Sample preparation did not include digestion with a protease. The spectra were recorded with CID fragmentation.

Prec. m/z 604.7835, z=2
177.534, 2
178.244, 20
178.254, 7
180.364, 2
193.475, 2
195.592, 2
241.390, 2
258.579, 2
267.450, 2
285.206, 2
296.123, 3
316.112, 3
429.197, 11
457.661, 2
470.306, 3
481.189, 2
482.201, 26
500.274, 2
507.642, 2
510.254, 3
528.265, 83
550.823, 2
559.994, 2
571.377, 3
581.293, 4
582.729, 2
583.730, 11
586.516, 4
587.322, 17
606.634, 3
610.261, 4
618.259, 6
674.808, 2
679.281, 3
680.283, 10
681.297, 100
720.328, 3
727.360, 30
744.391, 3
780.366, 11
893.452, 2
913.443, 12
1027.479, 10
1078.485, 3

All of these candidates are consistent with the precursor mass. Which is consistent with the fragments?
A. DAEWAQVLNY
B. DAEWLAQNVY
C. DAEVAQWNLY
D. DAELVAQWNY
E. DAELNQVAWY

DAELVAQWNY (D). Matched b and y ion counts: 5 for A, 3 for B, 3 for C, 12 for D and 5 for E.

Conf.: 0.99
What each peak is: 681.297 y5, 528.265 b5, 727.360 b7, 482.201 y3, 913.443 b8, 780.366 y6, 429.197 b4, 1027.479 b9, 610.261 y4, 581.293 b6-H2O, 316.112 b3, 510.254 b5-H2O, 296.123 y2, 893.452 y7